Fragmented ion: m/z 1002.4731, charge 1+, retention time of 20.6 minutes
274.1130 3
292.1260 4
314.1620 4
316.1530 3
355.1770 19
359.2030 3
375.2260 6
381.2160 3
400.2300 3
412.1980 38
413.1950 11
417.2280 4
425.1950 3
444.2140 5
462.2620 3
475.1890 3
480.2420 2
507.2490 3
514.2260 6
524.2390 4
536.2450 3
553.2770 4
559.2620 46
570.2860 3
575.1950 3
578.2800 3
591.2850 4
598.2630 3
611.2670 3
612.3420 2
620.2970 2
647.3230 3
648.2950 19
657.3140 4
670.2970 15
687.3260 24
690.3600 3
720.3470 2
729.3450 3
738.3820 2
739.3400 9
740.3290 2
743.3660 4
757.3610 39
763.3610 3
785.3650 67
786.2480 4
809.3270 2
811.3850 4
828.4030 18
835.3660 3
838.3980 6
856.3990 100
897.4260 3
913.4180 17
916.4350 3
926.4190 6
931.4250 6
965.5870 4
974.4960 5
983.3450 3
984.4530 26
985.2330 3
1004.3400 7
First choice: SEVQFGHAGA
ID confidence: 0.99
Modified residues: none; Molecular formula: C43H63N13O15; Calculated mass: 1001.4567 Da; Backbone bonds with an ion: 7 of 9; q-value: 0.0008; Precursor neutral mass: 1001.466 Da
Labelled peaks: {"b8": 856.3990, "b7": 785.3650, "y6": 559.2620, "a7": 757.3610, "y5": 412.1980, "precursor-H2O": 984.4530, "y7": 687.3260, "y4": 355.1770, "b6": 648.2950, "a8": 828.4030, "b9": 913.4180, "y7-NH3": 670.2970, "internal FGHA": 413.1950, "b8-H2O": 838.3980, "b4": 444.2140, "b5": 591.2850, "y9-H2O": 897.4260, "b3": 316.1530}

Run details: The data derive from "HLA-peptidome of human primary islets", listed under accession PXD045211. This sample is of Homo sapiens origin. Sample conditions: material: pancreatic islets; clinical group: non-diabetic donor; treatment: none (untreated); extract: HLA class I-bound peptides (W6/32 immunoprecipitation). No protease was added before measurement. Spectra from timsTOF SCP.